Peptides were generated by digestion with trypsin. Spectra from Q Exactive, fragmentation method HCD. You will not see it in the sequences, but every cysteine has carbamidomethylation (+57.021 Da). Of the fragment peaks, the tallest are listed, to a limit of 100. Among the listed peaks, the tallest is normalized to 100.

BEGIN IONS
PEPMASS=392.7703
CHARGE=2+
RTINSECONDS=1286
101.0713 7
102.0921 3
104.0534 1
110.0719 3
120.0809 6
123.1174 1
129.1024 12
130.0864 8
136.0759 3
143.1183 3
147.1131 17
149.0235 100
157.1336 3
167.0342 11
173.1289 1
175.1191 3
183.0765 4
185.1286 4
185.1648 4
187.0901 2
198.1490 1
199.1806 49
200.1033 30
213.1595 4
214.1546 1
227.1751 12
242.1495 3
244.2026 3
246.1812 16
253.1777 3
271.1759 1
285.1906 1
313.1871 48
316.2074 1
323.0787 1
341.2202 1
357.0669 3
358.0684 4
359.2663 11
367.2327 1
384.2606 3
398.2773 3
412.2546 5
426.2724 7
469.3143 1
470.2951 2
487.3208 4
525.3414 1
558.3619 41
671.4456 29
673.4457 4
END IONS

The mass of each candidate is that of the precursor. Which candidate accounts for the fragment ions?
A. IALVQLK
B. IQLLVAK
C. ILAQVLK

C, peptide ILAQVLK. The number of matched b and y ions is 5 for A, 3 for B and 8 for C.

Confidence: 0.99
Labelled peaks:
imm Q	101.0713
y1-H2O	129.1024
y1-NH3	130.0864
y1	147.1131
a2	199.1806
b2	227.1751
int(LAQ)	313.1871
int(QVL)	341.2202
y3	359.2663
a4	398.2773
int(LAQV)	412.2546
b4	426.2724
y4-H2O	469.3143
y4-NH3	470.2951
y4	487.3208
b5	525.3414
y5	558.3619
y6	671.4456